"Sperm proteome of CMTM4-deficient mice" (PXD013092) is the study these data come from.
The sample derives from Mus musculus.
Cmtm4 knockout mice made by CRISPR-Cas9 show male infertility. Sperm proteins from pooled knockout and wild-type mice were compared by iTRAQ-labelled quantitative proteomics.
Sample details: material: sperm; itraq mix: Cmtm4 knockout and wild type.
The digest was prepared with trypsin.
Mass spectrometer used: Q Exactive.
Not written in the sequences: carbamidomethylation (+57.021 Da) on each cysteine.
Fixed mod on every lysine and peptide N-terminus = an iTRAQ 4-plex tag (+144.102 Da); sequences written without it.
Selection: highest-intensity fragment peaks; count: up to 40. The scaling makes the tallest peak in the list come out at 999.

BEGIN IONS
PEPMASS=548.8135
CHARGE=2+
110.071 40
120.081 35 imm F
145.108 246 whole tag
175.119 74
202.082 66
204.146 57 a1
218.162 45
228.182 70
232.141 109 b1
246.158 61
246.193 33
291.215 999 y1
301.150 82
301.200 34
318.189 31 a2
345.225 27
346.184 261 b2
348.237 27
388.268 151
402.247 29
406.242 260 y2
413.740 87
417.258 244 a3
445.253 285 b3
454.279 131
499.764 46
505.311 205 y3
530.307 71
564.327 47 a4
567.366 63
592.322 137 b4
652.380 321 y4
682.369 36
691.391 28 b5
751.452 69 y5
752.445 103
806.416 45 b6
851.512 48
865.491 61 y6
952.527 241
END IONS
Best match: SNVFVDK 99%
Modified residues: only the fixed ones; Calculated mass: 1095.6168 Da; Error: -4.0 ppm; Cleavages seen: 6 of 6; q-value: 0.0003; Source protein: Myeloid leukemia factor 1 (Mlf1, Q9QWV4); Location: 248-254